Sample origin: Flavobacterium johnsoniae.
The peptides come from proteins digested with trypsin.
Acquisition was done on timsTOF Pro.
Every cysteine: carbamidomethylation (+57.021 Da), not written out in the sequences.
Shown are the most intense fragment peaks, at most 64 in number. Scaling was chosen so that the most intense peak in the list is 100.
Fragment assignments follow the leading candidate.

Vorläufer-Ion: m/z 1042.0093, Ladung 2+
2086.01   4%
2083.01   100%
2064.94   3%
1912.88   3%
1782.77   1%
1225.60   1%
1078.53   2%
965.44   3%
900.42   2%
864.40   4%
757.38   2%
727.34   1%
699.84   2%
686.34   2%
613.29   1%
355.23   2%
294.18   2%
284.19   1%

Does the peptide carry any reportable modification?
No, none.

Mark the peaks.
284.19 = b3; 294.18 = y2; 355.23 = b4; 613.29 = y5; 686.34 = b7; 727.34 = y6; 757.38 = b8; 864.40 = y7; 900.42 = y16^2+; 965.44 = y8; 1078.53 = y9; 1225.60 = y10; 1782.77 = y16-17; 1912.88 = y17; 2083.01 = p

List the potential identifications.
{"AVIASEDATFLTHNGFDFK": "99%"}

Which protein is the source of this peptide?
Biosynthetic peptidoglycan transglycosylase (mtgA, A0A1M5TH98), residues 100 to 118.

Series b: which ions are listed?
b3, b4, b7 and b8.

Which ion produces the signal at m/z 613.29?
The identity of the m/z 613.29 peak is y5: the last 5 residues (GFDFK), charge 1+.

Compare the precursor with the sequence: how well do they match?
The deviation from the calculated m/z of 1042.0102 is -0.9 ppm.